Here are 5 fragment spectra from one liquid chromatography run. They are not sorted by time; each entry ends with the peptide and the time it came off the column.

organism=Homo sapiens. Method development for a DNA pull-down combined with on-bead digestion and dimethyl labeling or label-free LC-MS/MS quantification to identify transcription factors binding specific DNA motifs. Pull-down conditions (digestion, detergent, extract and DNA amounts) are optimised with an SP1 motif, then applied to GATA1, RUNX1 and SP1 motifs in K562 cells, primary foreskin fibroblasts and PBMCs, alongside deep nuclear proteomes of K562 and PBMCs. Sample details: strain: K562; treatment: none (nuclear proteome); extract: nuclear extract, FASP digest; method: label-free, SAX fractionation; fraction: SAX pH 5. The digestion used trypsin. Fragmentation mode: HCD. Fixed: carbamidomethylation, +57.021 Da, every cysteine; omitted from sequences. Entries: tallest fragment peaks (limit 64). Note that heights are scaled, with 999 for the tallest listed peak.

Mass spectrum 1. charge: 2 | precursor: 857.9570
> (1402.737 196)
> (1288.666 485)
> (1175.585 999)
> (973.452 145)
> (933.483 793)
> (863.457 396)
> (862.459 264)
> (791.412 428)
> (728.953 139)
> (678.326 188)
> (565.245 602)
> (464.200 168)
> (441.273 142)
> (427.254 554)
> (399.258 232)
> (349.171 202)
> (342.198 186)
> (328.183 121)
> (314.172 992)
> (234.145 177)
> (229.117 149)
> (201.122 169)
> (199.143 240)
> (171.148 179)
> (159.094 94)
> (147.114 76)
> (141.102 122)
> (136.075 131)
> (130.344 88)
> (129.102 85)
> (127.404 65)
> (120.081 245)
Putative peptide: VVDLLNQAALITN[+0.9840]DSK
Probability: 90%
Could also be: none in contention
Fragment annotation:
> (1402.737 196) unknown
> (1288.666 485) y12
> (1175.585 999) y11
> (973.452 145) unknown
> (933.483 793) y9
> (863.457 396) unknown
> (862.459 264) y8
> (791.412 428) y7
> (728.953 139) unknown
> (678.326 188) y6
> (565.245 602) y5
> (464.200 168) y4
> (441.273 142) internal-VDLL
> (427.254 554) b4
> (399.258 232) a4
> (349.171 202) y3
> (342.198 186) internal-DLL
> (328.183 121) internal-VDL
> (314.172 992) b3
> (234.145 177) y2
> (229.117 149) internal-DL
> (201.122 169) internal-DL-CO
> (199.143 240) b2
> (171.148 179) a2
> (159.094 94) unknown
> (147.114 76) y1
> (141.102 122) unknown
> (136.075 131) unknown
> (130.344 88) unknown
> (129.102 85) y1-H2O
> (127.404 65) unknown
> (120.081 245) unknown
RT (min): 155.4

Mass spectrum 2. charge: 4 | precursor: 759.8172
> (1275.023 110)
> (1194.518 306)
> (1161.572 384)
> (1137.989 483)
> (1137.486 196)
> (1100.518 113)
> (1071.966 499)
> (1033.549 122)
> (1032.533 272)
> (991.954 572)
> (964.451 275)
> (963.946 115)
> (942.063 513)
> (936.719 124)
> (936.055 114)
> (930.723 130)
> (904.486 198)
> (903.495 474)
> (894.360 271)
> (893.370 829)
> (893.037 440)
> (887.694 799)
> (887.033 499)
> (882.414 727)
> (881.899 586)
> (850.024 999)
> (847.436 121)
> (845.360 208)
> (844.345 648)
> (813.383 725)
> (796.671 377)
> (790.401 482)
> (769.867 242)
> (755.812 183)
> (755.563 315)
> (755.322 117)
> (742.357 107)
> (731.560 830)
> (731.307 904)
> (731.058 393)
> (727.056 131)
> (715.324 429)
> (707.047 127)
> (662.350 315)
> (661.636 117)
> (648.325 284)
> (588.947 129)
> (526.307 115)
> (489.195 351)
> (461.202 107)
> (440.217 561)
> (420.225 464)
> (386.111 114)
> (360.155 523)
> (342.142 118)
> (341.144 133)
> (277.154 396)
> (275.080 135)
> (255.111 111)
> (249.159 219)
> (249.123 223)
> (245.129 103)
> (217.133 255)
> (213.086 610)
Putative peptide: DPFECNMCGYHSQDRYEFSSHITR
Probability: 99%
Could also be: none in contention
Fragment annotation:
> (1275.023 110) unknown
> (1194.518 306) y19++
> (1161.572 384) unknown
> (1137.989 483) y18++ 13C
> (1137.486 196) y18++
> (1100.518 113) unknown
> (1071.966 499) y17++
> (1033.549 122) unknown
> (1032.533 272) unknown
> (991.954 572) y16++
> (964.451 275) unknown
> (963.946 115) unknown
> (942.063 513) y22+++
> (936.719 124) unknown
> (936.055 114) unknown
> (930.723 130) unknown
> (904.486 198) unknown
> (903.495 474) unknown
> (894.360 271) unknown
> (893.370 829) y21+++ 13C
> (893.037 440) y21+++
> (887.694 799) unknown
> (887.033 499) unknown
> (882.414 727) unknown
> (881.899 586) y14++
> (850.024 999) y20+++
> (847.436 121) y7
> (845.360 208) unknown
> (844.345 648) unknown
> (813.383 725) y13++
> (796.671 377) y19+++
> (790.401 482) unknown
> (769.867 242) y12++
> (755.812 183) precursor-NH3++++ 13C
> (755.563 315) precursor-NH3++++
> (755.322 117) precursor-H2O++++
> (742.357 107) unknown
> (731.560 830) y23++++ 13C2
> (731.307 904) y23++++ 13C
> (731.058 393) y23++++
> (727.056 131) unknown
> (715.324 429) unknown
> (707.047 127) unknown
> (662.350 315) unknown
> (661.636 117) y16+++
> (648.325 284) y10++
> (588.947 129) unknown
> (526.307 115) y4
> (489.195 351) b4
> (461.202 107) a4
> (440.217 561) unknown
> (420.225 464) unknown
> (386.111 114) unknown
> (360.155 523) b3
> (342.142 118) b3-H2O
> (341.144 133) unknown
> (277.154 396) unknown
> (275.080 135) unknown
> (255.111 111) unknown
> (249.159 219) unknown
> (249.123 223) unknown
> (245.129 103) unknown
> (217.133 255) unknown
> (213.086 610) b2
RT (min): 83.4

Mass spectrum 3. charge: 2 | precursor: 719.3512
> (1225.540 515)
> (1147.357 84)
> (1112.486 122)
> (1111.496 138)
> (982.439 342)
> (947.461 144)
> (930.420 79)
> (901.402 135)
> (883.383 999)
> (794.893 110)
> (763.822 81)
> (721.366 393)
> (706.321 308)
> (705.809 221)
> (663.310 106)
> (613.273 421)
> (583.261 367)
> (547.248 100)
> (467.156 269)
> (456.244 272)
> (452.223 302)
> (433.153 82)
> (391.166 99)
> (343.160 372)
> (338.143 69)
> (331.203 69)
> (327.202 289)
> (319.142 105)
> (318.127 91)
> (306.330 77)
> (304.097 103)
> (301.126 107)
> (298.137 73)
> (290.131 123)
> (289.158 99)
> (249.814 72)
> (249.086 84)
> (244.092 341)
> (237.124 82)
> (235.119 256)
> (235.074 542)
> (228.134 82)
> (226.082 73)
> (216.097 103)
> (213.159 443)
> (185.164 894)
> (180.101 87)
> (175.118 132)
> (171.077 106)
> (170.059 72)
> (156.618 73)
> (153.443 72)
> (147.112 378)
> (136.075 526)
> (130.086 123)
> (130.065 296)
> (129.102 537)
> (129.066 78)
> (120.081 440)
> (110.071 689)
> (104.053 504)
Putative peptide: LVNEVYHMYNR
Probability: 99%
Could also be: none in contention
Fragment annotation:
> (1225.540 515) y9
> (1147.357 84) unknown
> (1112.486 122) unknown
> (1111.496 138) y8
> (982.439 342) unknown
> (947.461 144) unknown
> (930.420 79) unknown
> (901.402 135) unknown
> (883.383 999) y6
> (794.893 110) unknown
> (763.822 81) unknown
> (721.366 393) unknown
> (706.321 308) unknown
> (705.809 221) unknown
> (663.310 106) unknown
> (613.273 421) y9++
> (583.261 367) y4
> (547.248 100) y8-H2O++
> (467.156 269) unknown
> (456.244 272) b4
> (452.223 302) y3
> (433.153 82) unknown
> (391.166 99) unknown
> (343.160 372) internal-VNE
> (338.143 69) unknown
> (331.203 69) unknown
> (327.202 289) b3
> (319.142 105) unknown
> (318.127 91) unknown
> (306.330 77) unknown
> (304.097 103) unknown
> (301.126 107) internal-YH
> (298.137 73) unknown
> (290.131 123) unknown
> (289.158 99) y2
> (249.814 72) unknown
> (249.086 84) unknown
> (244.092 341) internal-NE
> (237.124 82) unknown
> (235.119 256) unknown
> (235.074 542) unknown
> (228.134 82) unknown
> (226.082 73) internal-NE-H2O
> (216.097 103) internal-NE-CO
> (213.159 443) b2
> (185.164 894) a2
> (180.101 87) unknown
> (175.118 132) y1
> (171.077 106) unknown
> (170.059 72) unknown
> (156.618 73) unknown
> (153.443 72) unknown
> (147.112 378) unknown
> (136.075 526) imm Y
> (130.086 123) unknown
> (130.065 296) unknown
> (129.102 537) unknown
> (129.066 78) unknown
> (120.081 440) unknown
> (110.071 689) imm H
> (104.053 504) imm M
RT (min): 54.1

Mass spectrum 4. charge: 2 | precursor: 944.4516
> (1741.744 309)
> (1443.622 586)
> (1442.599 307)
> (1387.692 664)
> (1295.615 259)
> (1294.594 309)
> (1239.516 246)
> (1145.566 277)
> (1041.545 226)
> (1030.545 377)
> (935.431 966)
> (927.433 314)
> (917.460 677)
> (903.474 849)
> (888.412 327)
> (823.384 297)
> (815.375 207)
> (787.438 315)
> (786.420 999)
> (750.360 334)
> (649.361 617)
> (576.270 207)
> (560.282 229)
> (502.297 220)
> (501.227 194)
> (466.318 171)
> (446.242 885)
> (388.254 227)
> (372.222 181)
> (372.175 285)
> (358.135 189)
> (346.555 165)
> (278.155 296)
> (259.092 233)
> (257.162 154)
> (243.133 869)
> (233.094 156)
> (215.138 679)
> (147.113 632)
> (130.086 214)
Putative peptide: IEEENQDLMHFNLQK
Probability: 99%
Could also be: none in contention
Fragment annotation:
> (1741.744 309) unknown
> (1443.622 586) unknown
> (1442.599 307) unknown
> (1387.692 664) y11
> (1295.615 259) unknown
> (1294.594 309) unknown
> (1239.516 246) b10
> (1145.566 277) y9
> (1041.545 226) unknown
> (1030.545 377) y8
> (935.431 966) precursor-H2O++
> (927.433 314) unknown
> (917.460 677) y7
> (903.474 849) unknown
> (888.412 327) unknown
> (823.384 297) y13++
> (815.375 207) unknown
> (787.438 315) unknown
> (786.420 999) y6
> (750.360 334) y12-NH3++
> (649.361 617) y5
> (576.270 207) unknown
> (560.282 229) unknown
> (502.297 220) y4
> (501.227 194) b4
> (466.318 171) unknown
> (446.242 885) unknown
> (388.254 227) y3
> (372.222 181) unknown
> (372.175 285) b3
> (358.135 189) internal-NQD
> (346.555 165) unknown
> (278.155 296) unknown
> (259.092 233) internal-EE
> (257.162 154) unknown
> (243.133 869) b2
> (233.094 156) unknown
> (215.138 679) a2
> (147.113 632) y1
> (130.086 214) y1-NH3
RT (min): 93.7

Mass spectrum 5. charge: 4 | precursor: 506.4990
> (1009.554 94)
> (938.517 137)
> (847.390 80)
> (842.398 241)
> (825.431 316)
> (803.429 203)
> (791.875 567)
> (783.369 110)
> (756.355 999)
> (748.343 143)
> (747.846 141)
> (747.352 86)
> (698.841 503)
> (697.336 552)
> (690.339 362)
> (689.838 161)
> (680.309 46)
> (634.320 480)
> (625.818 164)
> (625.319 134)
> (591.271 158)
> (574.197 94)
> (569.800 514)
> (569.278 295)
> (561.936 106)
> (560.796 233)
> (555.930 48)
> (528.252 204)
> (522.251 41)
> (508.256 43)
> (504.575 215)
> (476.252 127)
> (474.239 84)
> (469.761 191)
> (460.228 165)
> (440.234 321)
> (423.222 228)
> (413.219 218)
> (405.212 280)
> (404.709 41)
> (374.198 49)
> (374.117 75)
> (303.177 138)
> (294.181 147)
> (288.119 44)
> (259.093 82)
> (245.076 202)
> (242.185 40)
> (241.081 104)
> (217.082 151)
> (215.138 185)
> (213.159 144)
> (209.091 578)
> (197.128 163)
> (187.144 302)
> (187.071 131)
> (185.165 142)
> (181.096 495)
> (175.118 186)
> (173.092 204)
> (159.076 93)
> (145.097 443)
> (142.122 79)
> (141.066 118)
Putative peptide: EPLTADEEEALKQEHQR
Probability: 99%
Could also be: none in contention
Fragment annotation:
> (1009.554 94) y8
> (938.517 137) y7
> (847.390 80) unknown
> (842.398 241) y14++
> (825.431 316) y6
> (803.429 203) unknown
> (791.875 567) y13++
> (783.369 110) b14-H2O++
> (756.355 999) unknown
> (748.343 143) y12-NH3++ 13C
> (747.846 141) y12-NH3++
> (747.352 86) y12-H2O++
> (698.841 503) y11++
> (697.336 552) y5
> (690.339 362) unknown
> (689.838 161) y11-H2O++
> (680.309 46) y5-NH3
> (634.320 480) y10++
> (625.818 164) y10-H2O++ 13C
> (625.319 134) y10-H2O++
> (591.271 158) unknown
> (574.197 94) unknown
> (569.800 514) y9++
> (569.278 295) y4
> (561.936 106) y14+++
> (560.796 233) y9-H2O++
> (555.930 48) unknown
> (528.252 204) y13+++
> (522.251 41) unknown
> (508.256 43) unknown
> (504.575 215) y12+++
> (476.252 127) unknown
> (474.239 84) y16++++
> (469.761 191) y7++
> (460.228 165) unknown
> (440.234 321) y3
> (423.222 228) y10+++
> (413.219 218) y6++
> (405.212 280) unknown
> (404.709 41) y6-NH3++
> (374.198 49) unknown
> (374.117 75) internal-DEE
> (303.177 138) y2
> (294.181 147) unknown
> (288.119 44) internal-TAD
> (259.093 82) internal-EE
> (245.076 202) internal-DE
> (242.185 40) internal-LK
> (241.081 104) internal-EE-H2O
> (217.082 151) internal-DE-CO
> (215.138 185) internal-LT
> (213.159 144) unknown
> (209.091 578) b2-H2O
> (197.128 163) internal-LT-H2O
> (187.144 302) internal-LT-CO
> (187.071 131) internal-AD
> (185.165 142) unknown
> (181.096 495) unknown
> (175.118 186) y1
> (173.092 204) internal-TA
> (159.076 93) internal-AD-CO
> (145.097 443) internal-TA-CO
> (142.122 79) unknown
> (141.066 118) unknown
RT (min): 40.8